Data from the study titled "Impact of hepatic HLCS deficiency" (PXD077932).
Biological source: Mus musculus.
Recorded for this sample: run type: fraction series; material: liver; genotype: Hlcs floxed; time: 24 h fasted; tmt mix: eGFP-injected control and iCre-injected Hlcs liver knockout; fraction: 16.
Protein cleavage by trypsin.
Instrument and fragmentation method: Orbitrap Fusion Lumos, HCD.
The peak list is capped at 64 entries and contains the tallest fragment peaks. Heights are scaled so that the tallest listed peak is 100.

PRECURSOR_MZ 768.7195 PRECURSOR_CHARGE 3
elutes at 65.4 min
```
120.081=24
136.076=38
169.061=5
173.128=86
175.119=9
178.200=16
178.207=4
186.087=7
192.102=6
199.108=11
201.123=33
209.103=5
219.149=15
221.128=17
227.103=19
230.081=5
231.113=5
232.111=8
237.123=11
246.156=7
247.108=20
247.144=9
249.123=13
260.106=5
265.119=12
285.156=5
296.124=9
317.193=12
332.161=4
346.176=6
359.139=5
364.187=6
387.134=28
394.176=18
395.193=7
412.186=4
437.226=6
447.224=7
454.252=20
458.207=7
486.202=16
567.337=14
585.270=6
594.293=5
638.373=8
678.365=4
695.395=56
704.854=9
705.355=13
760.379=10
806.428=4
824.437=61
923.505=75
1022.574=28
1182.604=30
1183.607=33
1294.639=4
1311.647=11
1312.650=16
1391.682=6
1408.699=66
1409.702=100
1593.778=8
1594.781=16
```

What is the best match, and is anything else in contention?
1) TVYTFVGQPEC[Carbamidomethyl]VVEGALHAAR, 0.99

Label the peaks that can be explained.
175.119 (y1+) | 246.156 (y2+) | 317.193 (y3+) | 454.252 (y4+) | 567.337 (y5+) | 638.373 (y6+) | 695.395 (y7+) | 824.437 (y8+) | 923.505 (y9+) | 1022.574 (y10+) | 1182.604 (y11+) | 1311.647 (y12+) | 1408.699 (y13+) | 704.854 (y13++) | 1593.778 (y15+) | 201.123 (b2+) | 364.187 (b3+) | 437.226 (y4-NH3+) | 678.365 (y7-NH3+) | 806.428 (y8-H2O+) | 1391.682 (y13-NH3+) | 346.176 (b3-H2O+) | 447.224 (b4-H2O+) | 594.293 (b5-H2O+) | 173.128 (a2+) | 186.087 (int GQ) | 199.108 (int PE-CO) | 209.103 (int HA) | 219.149 (int FV-CO) | 221.128 (int TF-CO) | 227.103 (int PE) | 231.113 (int TF-H2O) | 232.111 (int C[Carbamidomethyl]V-CO) | 237.123 (int YT-CO) | 247.108 (int YT-H2O) | 247.144 (int FV) | 249.123 (int TF) | 260.106 (int C[Carbamidomethyl]V) | 265.119 (int YT) | 285.156 (int VGQ) | 387.134 (int PEC[Carbamidomethyl]) | 394.176 (int YTF-H2O) | 412.186 (int YTF) | 486.202 (int PEC[Carbamidomethyl]V) | 585.270 (int PEC[Carbamidomethyl]VV) | 120.081 (immonium F) | 136.076 (immonium Y) | 705.355 (y13++ M+1) | 1183.607 (y11+ M+1) | 1312.650 (y12+ M+1) | 1409.702 (y13+ M+1)

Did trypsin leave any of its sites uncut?
Missed sites: 0.

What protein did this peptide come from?
Formimidoyltransferase-cyclodeaminase (Ftcd, Q91XD4), residues 47 to 67.

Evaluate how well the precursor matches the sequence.
Expected m/z 768.7196; deviation -0.1 ppm.